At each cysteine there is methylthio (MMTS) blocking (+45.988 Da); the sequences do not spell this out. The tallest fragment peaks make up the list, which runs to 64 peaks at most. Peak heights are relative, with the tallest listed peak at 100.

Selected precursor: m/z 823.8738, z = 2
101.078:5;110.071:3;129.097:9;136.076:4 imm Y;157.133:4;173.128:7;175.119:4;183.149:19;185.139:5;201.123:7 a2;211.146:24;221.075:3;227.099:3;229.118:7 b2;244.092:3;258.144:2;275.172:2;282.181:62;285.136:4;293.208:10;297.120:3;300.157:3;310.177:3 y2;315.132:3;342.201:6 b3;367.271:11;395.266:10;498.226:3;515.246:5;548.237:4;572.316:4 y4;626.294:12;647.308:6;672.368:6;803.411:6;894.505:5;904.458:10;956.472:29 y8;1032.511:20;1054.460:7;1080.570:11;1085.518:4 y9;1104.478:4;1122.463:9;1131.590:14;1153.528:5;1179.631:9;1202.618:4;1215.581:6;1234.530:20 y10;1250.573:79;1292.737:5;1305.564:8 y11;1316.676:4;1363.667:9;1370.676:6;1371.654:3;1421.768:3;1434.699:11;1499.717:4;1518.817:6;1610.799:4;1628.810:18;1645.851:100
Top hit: LDIACEPGTEYVYK
Estimated probability: 0.90
PTMs: only the fixed ones
Calculated mass: 1645.7368 Da
Bonds covered: 7 of 13
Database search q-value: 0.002
Neutral mass: 1645.733 Da

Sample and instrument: Taxonomy: Acipenser baerii. Comparative proteomic study of eggs and ovarian fluid collected from the same five hormonally stimulated Siberian sturgeon females in the spawning season. The aim was to characterise the protein composition of both materials and identify differentially abundant proteins and their functions. The proteins were cleaved with trypsin. Spectra were acquired on Orbitrap Exploris 480.